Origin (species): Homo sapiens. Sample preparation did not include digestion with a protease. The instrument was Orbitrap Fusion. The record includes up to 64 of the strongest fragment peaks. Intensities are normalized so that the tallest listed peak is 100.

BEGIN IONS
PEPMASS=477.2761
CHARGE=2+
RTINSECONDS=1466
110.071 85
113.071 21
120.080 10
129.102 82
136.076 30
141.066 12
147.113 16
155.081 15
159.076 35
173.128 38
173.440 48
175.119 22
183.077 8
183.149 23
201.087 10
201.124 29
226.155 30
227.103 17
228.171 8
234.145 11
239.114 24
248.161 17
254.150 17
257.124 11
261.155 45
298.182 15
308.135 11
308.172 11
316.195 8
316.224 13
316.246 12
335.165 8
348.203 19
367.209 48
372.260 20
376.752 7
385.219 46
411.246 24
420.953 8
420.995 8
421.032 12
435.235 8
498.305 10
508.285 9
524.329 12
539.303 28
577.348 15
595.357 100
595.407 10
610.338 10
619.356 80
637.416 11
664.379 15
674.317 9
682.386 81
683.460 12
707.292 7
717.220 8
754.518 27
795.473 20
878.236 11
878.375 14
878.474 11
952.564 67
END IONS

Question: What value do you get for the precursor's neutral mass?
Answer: 952.538 Da, calculated as (m/z − 1.00728) × 2.

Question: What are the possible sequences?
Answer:
* ASLSPLHTK, 0.99

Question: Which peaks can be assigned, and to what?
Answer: imm(H) (110.071); y1-18 (129.102); b2-18 (141.066); y1 (147.113); b2 (159.076); y2 (248.161); b3-18 (254.150); y5^2+ (298.182); internal PLH (348.203); y3-18 (367.209); y3 (385.219); internal SPLH (435.235); y4 (498.305); y5-18 (577.348); y5 (595.357); y6-18 (664.379); y6 (682.386); y7 (795.473)

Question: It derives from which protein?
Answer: Cyclin-dependent kinase-like 5 (CDKL5, O76039), residues 374 to 382.

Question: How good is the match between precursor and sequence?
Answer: The calculated m/z is 477.2744, so the error is +3.6 ppm.

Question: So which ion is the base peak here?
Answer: The signal at m/z 595.357 is annotated y5: the last 5 residues (PLHTK), charge 1+.